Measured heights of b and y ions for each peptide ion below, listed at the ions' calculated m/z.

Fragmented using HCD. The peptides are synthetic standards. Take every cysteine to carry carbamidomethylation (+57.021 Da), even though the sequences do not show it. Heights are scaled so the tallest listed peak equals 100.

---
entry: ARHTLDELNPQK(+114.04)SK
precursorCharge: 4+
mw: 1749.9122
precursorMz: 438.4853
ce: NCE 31
MZ: [412.2065, 351.2007, 823.4057, 347.6852, 476.2827, 701.3940, 468.7485, 694.3631, 525.7700, 234.1448, 604.3413, 936.4897, 579.3362, 466.2521, 365.2044, 147.1128, 1050.5327, 228.1455, 233.6297, 290.1717, 574.2964, 383.2000, 353.1927]
I: [100, 72, 58, 54, 52, 32, 30, 25, 24, 17, 17, 16, 13, 10, 9, 6, 5, 4, 4, 4, 3, 2, 1]
ann: ["b7++", "y5++", "b7", "b6++", "y3", "y5", "b8++", "b6", "b9++", "y2", "y4", "b8", "b5", "b4", "b3", "y1", "b9", "b2", "b4++", "b5++", "b10++", "b10+++", "y8+++"]

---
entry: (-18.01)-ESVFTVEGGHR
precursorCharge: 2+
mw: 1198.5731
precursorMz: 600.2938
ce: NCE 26
MZ: [555.2634, 654.3318, 755.3795, 426.2208, 451.7276, 546.2559, 445.2082, 378.1934, 902.4479, 175.1190, 298.1397, 369.1993, 501.2618, 312.1779, 327.6695, 645.3243, 774.3668, 1025.4686, 544.7778]
I: [100, 71, 67, 53, 46, 31, 21, 18, 14, 10, 9, 8, 7, 5, 3, 3, 2, 2, 1]
ann: ["y5", "y6", "y7", "y4", "y8++", "b5", "b4", "y7++", "y8", "y1", "b3", "y3", "y9++", "y2", "y6++", "b6", "b7", "b10", "y10++"]

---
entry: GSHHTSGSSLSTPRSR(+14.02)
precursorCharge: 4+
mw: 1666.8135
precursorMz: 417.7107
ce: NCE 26
MZ: [531.2885, 459.2618, 574.8046, 415.7458, 359.2037, 502.7778, 508.5940, 625.3284, 419.1786, 282.1197, 304.1328, 462.9077, 260.6168, 145.0608, 376.1595, 332.6435, 210.0929, 417.2213, 419.6755, 520.2263, 693.8578, 189.1346, 265.1639, 277.4996, 306.5103, 315.6877, 335.5210, 476.2176, 529.3205, 537.6046, 607.2583, 664.2798]
I: [100, 65, 53, 41, 36, 35, 23, 15, 13, 12, 11, 11, 10, 7, 6, 4, 3, 3, 3, 3, 3, 2, 2, 2, 2, 2, 2, 2, 2, 2, 2, 2]
ann: ["y10++", "y8++", "y11++", "y7++", "y6++", "y9++", "y14+++", "y12++", "b4", "b3", "b6++", "y13+++", "b5++", "b2", "b8++", "b7++", "b4++", "y12+++", "b9++", "b5", "y13++", "y1", "y4++", "y7+++", "y8+++", "y5++", "y9+++", "b10++", "y4", "y15+++", "b6", "b7"]

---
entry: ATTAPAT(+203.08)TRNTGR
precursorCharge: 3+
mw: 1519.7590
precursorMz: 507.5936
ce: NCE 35
MZ: [173.0921, 175.1190, 274.1397, 624.3206, 447.2310, 232.1404, 345.1768, 333.1881]
I: [100, 98, 66, 42, 38, 35, 19, 12]
ann: ["b2", "y1", "b3", "y10++", "y4", "y2", "b4", "y3"]